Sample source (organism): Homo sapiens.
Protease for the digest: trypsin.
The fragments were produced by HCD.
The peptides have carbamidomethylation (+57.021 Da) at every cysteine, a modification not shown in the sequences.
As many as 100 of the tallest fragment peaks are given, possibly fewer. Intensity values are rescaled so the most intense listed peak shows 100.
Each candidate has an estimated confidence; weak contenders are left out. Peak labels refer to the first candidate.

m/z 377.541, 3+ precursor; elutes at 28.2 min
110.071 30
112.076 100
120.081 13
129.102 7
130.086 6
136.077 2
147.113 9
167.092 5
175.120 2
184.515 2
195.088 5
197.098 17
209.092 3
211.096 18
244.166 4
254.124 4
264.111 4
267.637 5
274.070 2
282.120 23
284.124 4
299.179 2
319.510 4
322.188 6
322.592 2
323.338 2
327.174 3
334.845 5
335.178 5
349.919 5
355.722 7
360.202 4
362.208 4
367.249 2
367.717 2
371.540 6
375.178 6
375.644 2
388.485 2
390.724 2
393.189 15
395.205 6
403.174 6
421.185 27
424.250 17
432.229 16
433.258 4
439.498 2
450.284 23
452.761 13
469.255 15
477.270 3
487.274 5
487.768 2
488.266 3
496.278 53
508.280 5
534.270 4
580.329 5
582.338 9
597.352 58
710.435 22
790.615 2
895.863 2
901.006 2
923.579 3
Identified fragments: y1 = 147.113 | y3 = 450.284 | y4 = 597.352 | y4^2 = 299.179 | y5 = 710.435 | y5^2 = 355.722 | y6^2 = 424.250 | y7^2 = 452.761 | y8^2 = 496.278 | b3 = 284.124 | b4 = 421.185 | b4^2 = 211.096 | b5 = 534.270 | b5^2 = 267.637 | y1-18 = 129.102 | y1-17 = 130.086 | y3-17 = 433.258 | y4-17 = 580.329 | y8-18^2 = 487.274 | y8-17^2 = 487.768 | b2-18 = 209.092 | b4-18 = 403.174 | a1 = 112.076 | a4 = 393.189 | precursor-18^3 = 371.540 | int(GH-28) = 167.092 | int(GH) = 195.088 | int(SGH-18) = 264.111 | int(SGH) = 282.120 | int(SGHL) = 395.205 | imm. H = 110.071 | imm. F = 120.081
Interpretation: [+42.0106]-PSGHLFFRK (confidence 0.99)
Modifications: acetylation on the N-terminus
Chemical formula: C54H79N15O12
Calculated mass: 1129.6033 Da
Matched intensity: 77%
Cleavages seen: 7 of 8
Taxon: Homo sapiens
Stretches of unproven order: F7-R8